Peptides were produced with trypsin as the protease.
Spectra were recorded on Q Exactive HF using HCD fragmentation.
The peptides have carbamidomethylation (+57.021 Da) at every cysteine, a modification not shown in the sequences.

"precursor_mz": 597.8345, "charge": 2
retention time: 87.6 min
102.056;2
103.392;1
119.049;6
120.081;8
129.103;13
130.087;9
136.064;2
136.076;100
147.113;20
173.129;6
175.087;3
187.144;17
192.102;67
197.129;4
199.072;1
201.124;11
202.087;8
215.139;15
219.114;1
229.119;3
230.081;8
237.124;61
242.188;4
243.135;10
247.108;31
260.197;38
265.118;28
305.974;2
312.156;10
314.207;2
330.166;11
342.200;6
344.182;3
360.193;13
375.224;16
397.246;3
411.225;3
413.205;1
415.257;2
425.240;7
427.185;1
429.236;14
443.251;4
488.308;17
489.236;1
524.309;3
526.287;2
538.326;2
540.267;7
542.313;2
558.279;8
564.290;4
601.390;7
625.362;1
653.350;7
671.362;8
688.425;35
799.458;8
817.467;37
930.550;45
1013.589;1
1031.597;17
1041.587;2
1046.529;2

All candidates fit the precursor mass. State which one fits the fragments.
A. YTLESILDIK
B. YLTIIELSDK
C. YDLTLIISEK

A, that is, YTLESILDIK. Ion types: b and y; matched: 10 for A, 3 for B and 2 for C.

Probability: 99%
Fragment annotation: 102.056 E immonium, 129.103 y1-H2O, 130.087 y1-NH3, 136.076 Y immonium, 147.113 y1, 173.129 internal SI-CO, 187.144 internal TL-CO, 197.129 internal TL-H2O, 201.124 internal SI, 215.139 internal TL, 229.119 internal LD, 237.124 a2, 242.188 y2-H2O, 243.135 internal LE, 247.108 b2-H2O, 260.197 y2, 265.118 b2, 312.156 internal LES-H2O, 314.207 internal SIL, 330.166 internal LES, 342.200 internal ILD, 344.182 internal TLE, 360.193 b3-H2O, 375.224 y3, 429.236 internal SILD, 443.251 internal LESI, 488.308 y4, 489.236 b4-H2O, 601.390 y5, 688.425 y6, 799.458 y7-H2O, 817.467 y7, 930.550 y8, 1013.589 y9-H2O, 1031.597 y9